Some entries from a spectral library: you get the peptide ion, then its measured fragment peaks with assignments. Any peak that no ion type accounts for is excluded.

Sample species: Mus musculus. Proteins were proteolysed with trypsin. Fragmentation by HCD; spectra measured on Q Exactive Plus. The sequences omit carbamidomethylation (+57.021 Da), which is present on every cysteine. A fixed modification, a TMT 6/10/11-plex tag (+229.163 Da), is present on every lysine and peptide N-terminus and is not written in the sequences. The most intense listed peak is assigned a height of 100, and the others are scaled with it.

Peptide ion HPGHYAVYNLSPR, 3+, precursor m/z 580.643
110.071 100 Imm-H
136.075 62 Imm-Y
158.092 9 y1-NH3
167.092 11 internal GH-CO
175.118 32 y1
195.087 4 internal GH
207.112 6 internal YA-CO
228.134 4 y4-NH3(2+)
230.169 77 whole tag
235.107 9 internal YA
255.144 28 y2-NH3
272.171 13 y2
278.112 11 internal YN
292.139 7 internal PGH
329.684 78 b4(2+)
339.233 16 a1
342.176 7 y3-NH3
359.203 8 y3
367.228 78 b1
377.181 5 internal VYN
411.215 36 b5(2+)
446.733 37 b6(2+)
455.262 5 y4-NH3
464.280 6 b2
472.288 7 y4
493.305 4 a3
496.267 10 b7(2+)
521.302 49 b3
586.329 12 y5
658.360 17 b4
749.391 35 y6
848.459 23 y7
919.496 34 y8
1082.560 15 y9
Estimated probability: 0.99

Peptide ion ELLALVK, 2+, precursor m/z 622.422
102.055 4 Imm-E
230.169 100 whole tag
298.211 5 internal LLA
331.217 20 a1
359.212 50 b1
376.275 65 y1
444.301 11 a2
472.295 36 b2
475.343 22 y2
557.384 5 a3
585.379 32 b3
588.426 18 y3
656.416 39 b4
659.463 23 y4
769.499 21 b5
772.546 14 y5
868.567 9 b6
885.631 11 y6
Estimated probability: 0.99